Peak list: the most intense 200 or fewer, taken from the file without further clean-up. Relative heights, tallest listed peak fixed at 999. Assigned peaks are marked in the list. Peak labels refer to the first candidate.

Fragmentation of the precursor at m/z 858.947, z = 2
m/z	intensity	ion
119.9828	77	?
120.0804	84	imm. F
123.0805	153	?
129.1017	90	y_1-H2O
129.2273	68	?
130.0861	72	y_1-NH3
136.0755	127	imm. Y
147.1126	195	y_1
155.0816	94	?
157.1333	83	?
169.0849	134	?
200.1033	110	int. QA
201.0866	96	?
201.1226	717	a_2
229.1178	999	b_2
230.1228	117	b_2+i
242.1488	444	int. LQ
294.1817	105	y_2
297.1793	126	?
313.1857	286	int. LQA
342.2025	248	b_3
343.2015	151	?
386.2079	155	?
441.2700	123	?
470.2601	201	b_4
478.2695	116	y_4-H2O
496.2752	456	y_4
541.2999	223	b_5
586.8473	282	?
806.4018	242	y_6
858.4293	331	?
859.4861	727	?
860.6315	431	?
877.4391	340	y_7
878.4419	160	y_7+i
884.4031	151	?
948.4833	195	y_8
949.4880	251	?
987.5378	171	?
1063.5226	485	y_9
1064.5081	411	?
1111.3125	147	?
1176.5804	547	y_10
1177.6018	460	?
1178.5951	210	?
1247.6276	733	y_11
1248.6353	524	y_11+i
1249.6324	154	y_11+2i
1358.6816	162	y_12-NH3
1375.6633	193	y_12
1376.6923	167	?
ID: DILQALDAAFYTTFK
Conf.: 0.99
Formula: C81H121N17O24; Theoretical neutral mass: 1715.8770 Da; Backbone bonds with an ion: 11 of 14; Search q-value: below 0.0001; Protein match: RNA-binding protein Ro60 (RO60, O08848); Taxon: Mus musculus; Stretches of unproven order: D1-I2, F10-Y11

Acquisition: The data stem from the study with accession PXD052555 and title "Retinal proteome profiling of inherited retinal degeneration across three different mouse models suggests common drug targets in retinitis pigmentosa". Source organism: Mus musculus. Conditions of this sample: material: retina; genotype: Pde6b rd10 homozygous; health: retinitis pigmentosa model; time: postnatal day 38; setting: dark rearing to postnatal day 28, then cyclic light rearing for 9 days; sex: male. The peptides result from digestion with trypsin. MS instrument: Q Exactive | fragmentation: HCD.